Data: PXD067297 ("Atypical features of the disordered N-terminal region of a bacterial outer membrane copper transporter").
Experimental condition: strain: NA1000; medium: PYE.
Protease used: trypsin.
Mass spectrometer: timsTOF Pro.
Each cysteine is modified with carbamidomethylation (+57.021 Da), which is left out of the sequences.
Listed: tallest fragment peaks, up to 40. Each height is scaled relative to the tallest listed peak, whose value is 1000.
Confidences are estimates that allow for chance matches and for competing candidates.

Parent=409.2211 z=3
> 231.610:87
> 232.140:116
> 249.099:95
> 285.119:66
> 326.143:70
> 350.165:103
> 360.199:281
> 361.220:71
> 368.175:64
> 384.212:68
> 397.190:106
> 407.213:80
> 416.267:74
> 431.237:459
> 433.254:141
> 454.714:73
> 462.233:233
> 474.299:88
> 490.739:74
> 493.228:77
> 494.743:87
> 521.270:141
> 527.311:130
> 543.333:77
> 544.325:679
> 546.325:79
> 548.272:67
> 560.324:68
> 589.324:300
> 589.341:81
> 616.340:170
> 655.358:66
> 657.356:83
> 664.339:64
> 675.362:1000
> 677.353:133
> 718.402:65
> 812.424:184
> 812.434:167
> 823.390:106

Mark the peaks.
y2 (232.140), y3 (360.199), y4 (431.237), y8-NH3++ (462.233), y9++ (521.270), y5 (544.325), y10-NH3++ (548.272), y6 (675.362), y7 (812.424)

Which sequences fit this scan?
LATQHMIAQGR
How sure: 99%

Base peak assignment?
m/z 675.362 is labelled y6, which refers to the last 6 residues (MIAQGR), charge 1+.